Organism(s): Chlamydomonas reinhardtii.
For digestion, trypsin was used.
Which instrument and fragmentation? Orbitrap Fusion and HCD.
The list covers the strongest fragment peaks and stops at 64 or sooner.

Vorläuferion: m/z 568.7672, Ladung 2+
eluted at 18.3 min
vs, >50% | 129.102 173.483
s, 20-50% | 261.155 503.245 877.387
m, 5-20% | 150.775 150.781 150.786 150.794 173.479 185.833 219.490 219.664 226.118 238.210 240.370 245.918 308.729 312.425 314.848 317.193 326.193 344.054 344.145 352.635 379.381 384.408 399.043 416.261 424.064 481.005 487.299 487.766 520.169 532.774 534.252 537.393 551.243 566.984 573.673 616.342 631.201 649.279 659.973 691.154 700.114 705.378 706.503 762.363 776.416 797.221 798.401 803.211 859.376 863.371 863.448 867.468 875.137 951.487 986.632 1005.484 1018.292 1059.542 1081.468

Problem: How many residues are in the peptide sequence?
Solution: 10 amino acid residues.

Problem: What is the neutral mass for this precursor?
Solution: It comes to 1135.520 Da, via (m/z − 1.00728) × 2.

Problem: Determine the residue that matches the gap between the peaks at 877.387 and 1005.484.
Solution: Spacing 128.097 -> lysine (K), residue mass 128.095.

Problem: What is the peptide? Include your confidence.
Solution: MKDLDGTDNK
Assignment confidence: 0.99

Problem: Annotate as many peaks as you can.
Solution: 129.10 (y1-H2O+); 261.16 (y2+); 503.25 (y9++); 534.25 (y5+); 649.28 (y6+); 762.36 (y7+); 859.38 (y8-H2O+); 877.39 (y8+); 1005.48 (y9+)
Probable second peptide in the scan: EEGGM[+15.9949]EAVAAR/2 at m/z 568.26, with 317.19 (y3+); 416.26 (y4+); 487.30 (y5+); 520.17 (b5+); 616.34 (y6+)